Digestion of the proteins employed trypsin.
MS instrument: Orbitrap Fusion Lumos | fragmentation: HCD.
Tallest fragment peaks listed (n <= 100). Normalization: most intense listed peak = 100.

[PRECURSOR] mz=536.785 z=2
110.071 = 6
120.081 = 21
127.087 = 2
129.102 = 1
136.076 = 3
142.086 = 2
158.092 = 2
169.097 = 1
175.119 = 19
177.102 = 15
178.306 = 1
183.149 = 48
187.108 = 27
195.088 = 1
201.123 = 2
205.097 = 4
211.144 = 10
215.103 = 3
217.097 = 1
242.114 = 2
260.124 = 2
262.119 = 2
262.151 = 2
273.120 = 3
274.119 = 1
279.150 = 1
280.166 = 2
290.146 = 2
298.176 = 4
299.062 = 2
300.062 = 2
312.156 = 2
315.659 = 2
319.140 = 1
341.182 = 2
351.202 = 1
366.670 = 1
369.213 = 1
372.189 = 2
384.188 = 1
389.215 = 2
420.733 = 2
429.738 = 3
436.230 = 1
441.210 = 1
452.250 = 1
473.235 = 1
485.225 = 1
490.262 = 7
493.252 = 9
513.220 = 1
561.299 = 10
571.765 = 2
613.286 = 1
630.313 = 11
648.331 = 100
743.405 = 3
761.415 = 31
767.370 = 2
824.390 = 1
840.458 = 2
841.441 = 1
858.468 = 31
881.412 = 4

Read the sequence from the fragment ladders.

A precursor at m/z 536.785 with charge 2+ means a neutral mass of 1071.555 Da.

The y-ion series, read from the C-terminus, with a start of 19.018 (water plus a proton):
y1 175.119: +156.101 = R
y2 290.146: +115.027 = D
y3 389.215: +99.069 = V
y4 490.262: +101.047 = T
y5 561.299: +71.037 = A
y6 648.331: +87.032 = S
y7 761.415: +113.084 = L/I
y8 858.468: +97.053 = P
Mass difference, last y ion to MH+: 214.09 = maybe D + V; order not shown

Series: b; read from: N-terminus; start: a proton (1.007):
b2 215.103: +214.096 = maybe D + V; order not shown
b3 312.156: +97.053 = P

Combined: <214.096>PLSATVDR. These steps give only the mass of each gap. L is written for L/I.

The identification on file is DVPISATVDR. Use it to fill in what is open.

Gap 214.096 -> DV (214.095)
The peptide's calculated mass is 1071.556 Da.

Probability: 0.99
Assigned peaks: 175.119: y1, 290.146: y2, 389.215: y3, 490.262: y4, 561.299: y5, 648.331: y6, 761.415: y7, 858.468: y8, 429.738: y8^2, 215.103: b2, 312.156: b3, 158.092: y1-NH3, 273.120: y2-NH3, 372.189: y3-NH3, 473.235: y4-NH3, 743.405: y7-H2O, 840.458: y8-H2O, 841.441: y8-NH3, 420.733: y8-H2O^2, 187.108: a2, 183.149: internal PI-CO, 201.123: internal IS, 211.144: internal PI, 242.114: internal SAT-H2O, 260.124: internal SAT, 280.166: internal PIS-H2O, 298.176: internal PIS, 369.213: internal PISA